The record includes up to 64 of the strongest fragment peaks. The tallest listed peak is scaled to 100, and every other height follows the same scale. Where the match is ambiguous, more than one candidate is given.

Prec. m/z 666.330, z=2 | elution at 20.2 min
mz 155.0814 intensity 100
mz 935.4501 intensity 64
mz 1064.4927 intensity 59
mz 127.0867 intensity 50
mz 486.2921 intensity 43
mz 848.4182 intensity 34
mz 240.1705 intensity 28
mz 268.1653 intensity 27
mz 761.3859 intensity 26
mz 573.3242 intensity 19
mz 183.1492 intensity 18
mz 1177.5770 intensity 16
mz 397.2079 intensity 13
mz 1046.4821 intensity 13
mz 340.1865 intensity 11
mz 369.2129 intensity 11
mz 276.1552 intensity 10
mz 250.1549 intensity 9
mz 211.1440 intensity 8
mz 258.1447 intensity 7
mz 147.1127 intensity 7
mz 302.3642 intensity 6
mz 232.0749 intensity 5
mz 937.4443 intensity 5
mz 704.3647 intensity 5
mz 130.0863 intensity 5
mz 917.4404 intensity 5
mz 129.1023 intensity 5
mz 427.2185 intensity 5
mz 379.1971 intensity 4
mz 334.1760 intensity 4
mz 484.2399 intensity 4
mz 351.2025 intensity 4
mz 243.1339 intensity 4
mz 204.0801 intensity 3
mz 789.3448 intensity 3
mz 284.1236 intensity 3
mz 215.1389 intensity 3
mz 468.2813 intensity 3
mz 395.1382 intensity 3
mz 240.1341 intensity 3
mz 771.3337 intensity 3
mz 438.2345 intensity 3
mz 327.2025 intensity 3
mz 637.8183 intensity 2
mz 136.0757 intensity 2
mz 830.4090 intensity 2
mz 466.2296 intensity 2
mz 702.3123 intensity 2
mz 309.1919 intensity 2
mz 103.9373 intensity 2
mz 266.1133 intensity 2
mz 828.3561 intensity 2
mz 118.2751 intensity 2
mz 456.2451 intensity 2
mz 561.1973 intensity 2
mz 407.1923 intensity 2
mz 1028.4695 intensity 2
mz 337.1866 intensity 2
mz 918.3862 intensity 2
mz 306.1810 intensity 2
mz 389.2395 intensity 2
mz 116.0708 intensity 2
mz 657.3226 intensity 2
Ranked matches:
* GPIESSGMSPIEK (99%)
Chemical formula: C56H94N14O21S
Theoretical neutral mass: 1330.6439 Da
Intensity explained: 90%
Backbone bonds with an ion: 12 of 12
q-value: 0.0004
Protein match: ATP synthase subunit alpha 2 (atpA2, Q5ZR99)
Position in protein: 123-135
Taxon: Legionella pneumophila
Precursor neutral mass: 1330.645 Da
Assignments: 127.0867 a2; 129.1023 y1-18; 130.0863 y1-17; 147.1127 y1; 155.0814 b2; 183.1492 int(PI-28); 211.1440 int(PI); 215.1389 int(IE-28); 240.1705 a3; 243.1339 int(IE); 250.1549 b3-18; 258.1447 y2-18; 268.1653 b3; 276.1552 y2; 340.1865 int(PIE); 369.2129 a4; 379.1971 b4-18; 389.2395 y3; 397.2079 b4; 427.2185 int(PIES); 456.2451 a5; 466.2296 b5-18; 468.2813 y4-18; 484.2399 b5; 486.2921 y4; 573.3242 y5; 637.8183 y12(2+); 657.3226 precursor-18(2+); 704.3647 y6; 761.3859 y7; 828.3561 b9-18; 830.4090 y8-18; 848.4182 y8; 917.4404 y9-18; 935.4501 y9; 1046.4821 y10-18; 1064.4927 y10; 1177.5770 y11

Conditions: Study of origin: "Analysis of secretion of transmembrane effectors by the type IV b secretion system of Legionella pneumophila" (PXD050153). Sample organism: Legionella pneumophila. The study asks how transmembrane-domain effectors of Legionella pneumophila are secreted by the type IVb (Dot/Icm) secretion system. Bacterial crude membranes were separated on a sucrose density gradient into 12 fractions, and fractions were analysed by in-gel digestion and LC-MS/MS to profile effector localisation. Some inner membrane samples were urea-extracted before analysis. Proteolysis was carried out with trypsin. Peptides were fragmented with HCD and the spectra were recorded on Q Exactive.